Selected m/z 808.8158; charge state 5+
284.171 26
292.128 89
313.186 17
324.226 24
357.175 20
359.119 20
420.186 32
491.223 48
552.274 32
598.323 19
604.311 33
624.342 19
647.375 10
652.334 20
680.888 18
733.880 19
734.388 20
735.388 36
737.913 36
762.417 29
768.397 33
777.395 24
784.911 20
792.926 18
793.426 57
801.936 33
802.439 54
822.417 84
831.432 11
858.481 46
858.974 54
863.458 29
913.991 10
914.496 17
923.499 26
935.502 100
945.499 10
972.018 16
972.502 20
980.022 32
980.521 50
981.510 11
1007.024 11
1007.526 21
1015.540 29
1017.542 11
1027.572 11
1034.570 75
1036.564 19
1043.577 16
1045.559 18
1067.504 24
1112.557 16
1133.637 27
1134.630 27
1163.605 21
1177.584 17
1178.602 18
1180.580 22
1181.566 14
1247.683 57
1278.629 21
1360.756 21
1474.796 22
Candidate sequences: {"YQQAITPIHSLVDSVNDEANELQNLNVVLSHTNVHK": "99%"}
Molecular formula: C175H279N51O59; Precursor mass error: +0.7 ppm; Explained intensity: 72%; Bonds covered: 21 of 35; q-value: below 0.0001; Organism: Mytilus edulis; Residues the ladder does not order: Y1-Q2, P7-D13, V15-E18, N20-E21, T32-V34, H35-K36
Fragment ions: 284.171 = y(2) | 292.128 = b(2) | 313.186 = int. QAI | 357.175 = int. NEL | 359.119 = int. NDE | 420.186 = b(3) | 491.223 = b(4) | 598.323 = y(5) | 604.311 = b(5) | 624.342 = y(11)^2 | 680.888 = y(12)^2 | 733.880 = b(13)^2 | 734.388 = b(13)^2 isotope | 735.388 = y(6) | 737.913 = y(13)^2 | 768.397 = b(14)-H2O^2 | 777.395 = b(14)^2 | 792.926 = y(14)-H2O^2 | 793.426 = y(14)-NH3^2 | 801.936 = y(14)^2 | 802.439 = y(14)^2 isotope | 822.417 = y(7) | 858.481 = y(15)^2 | 913.991 = y(16)-H2O^2 | 914.496 = y(16)-NH3^2 | 935.502 = y(8) | 980.022 = y(17)^2 | 980.521 = y(17)^2 isotope | 1007.024 = y(18)-NH3^2 | 1007.526 = y(18)-NH3^2 isotope | 1015.540 = y(18)^2 | 1017.542 = y(9)-NH3 | 1034.570 = y(9) | 1112.557 = y(30)^3 | 1133.637 = y(10) | 1247.683 = y(11) | 1278.629 = y(23)-H2O^2 | 1360.756 = y(12) | 1474.796 = y(13)

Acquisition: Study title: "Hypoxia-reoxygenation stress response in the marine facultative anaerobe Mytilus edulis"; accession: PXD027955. The specimen is from Mytilus edulis. Conditions of this sample: material: digestive gland mitochondria; extract: phosphoprotein enrichment; treatment: hypoxia-reoxygenation (10 min anoxia, 15 min reoxygenation). Proteolytic enzyme: trypsin. The measurements were made on Q Exactive.